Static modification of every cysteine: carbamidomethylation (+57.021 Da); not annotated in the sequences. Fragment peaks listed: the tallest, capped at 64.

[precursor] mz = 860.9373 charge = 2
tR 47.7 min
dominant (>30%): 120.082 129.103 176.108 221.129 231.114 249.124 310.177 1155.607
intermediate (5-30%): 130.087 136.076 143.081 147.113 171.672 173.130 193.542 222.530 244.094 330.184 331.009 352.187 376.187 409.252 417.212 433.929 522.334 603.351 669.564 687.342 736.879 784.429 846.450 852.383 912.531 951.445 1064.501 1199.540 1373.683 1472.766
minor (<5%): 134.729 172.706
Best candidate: FTVSMNEKFDLVYK
Conf.: 99%
Matched intensity: 77%; From protein: Sulfotransferase 4A1 (SULT4A1, Q9BR01); Protein positions: 257-270; Taxon: Homo sapiens
Peak annotations:
immonium F: 120.082
y1-H2O+: 129.103
y1-NH3+: 130.087
immonium Y: 136.076
y1+: 147.113
a2+: 221.129
b2-H2O+: 231.114
internal NE: 244.094
b2+: 249.124
y2+: 310.177
b3-H2O+: 330.184
internal FDL: 376.187
y3+: 409.252
b4-H2O+: 417.212
y4+: 522.334
y11++: 687.342
y12++: 736.879
y6+: 784.429
y7+: 912.531
y9+: 1155.607
b10+: 1199.540
y11+: 1373.683
y12+: 1472.766

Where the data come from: Species: Homo sapiens. Peptides were fragmented with HCD.